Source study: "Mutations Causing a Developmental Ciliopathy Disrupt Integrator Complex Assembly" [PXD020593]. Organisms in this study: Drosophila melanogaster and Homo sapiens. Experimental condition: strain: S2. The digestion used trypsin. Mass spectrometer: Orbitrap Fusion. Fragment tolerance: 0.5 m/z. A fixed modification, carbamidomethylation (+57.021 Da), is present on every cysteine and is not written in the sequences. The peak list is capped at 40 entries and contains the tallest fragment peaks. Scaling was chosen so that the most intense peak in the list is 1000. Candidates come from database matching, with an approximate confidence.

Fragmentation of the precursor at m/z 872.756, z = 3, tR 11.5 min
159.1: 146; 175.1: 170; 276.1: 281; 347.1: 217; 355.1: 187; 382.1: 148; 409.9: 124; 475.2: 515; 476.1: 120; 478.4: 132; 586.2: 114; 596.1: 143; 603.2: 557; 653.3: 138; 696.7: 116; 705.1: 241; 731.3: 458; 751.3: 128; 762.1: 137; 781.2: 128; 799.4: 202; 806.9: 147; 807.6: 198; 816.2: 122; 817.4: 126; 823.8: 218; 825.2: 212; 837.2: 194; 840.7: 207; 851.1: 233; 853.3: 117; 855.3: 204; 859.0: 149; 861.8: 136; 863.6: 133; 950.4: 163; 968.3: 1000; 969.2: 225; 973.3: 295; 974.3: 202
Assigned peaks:
* 968.3 = y18(2+) or b10
* 603.2 = y5
* 475.2 = y4
* 731.3 = y6
* 973.3 = y8
* 276.1 = y2
* 347.1 = y3
* 855.3 = b9
* 974.3 = y8 13C
* 175.1 = y1
* 950.4 = b10-H2O
* 653.3 = a7
* 751.3 = b8-NH3
* 476.1 = y4 13C
* 586.2 = y5-NH3
Proposed sequence: KPAPSEASSIPSSTSSENQQQQATR
Estimated probability: 90%
PTMs: none
Elemental formula: C105H174N34O44
Monoisotopic mass: 2615.2423 Da
Share of listed intensity explained: 53%
Backbone bonds with an ion: 8 of 24
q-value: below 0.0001
Measured neutral mass: 2615.246 Da
Order not shown by the fragments: K1-S9, I10-E17, N18-Q19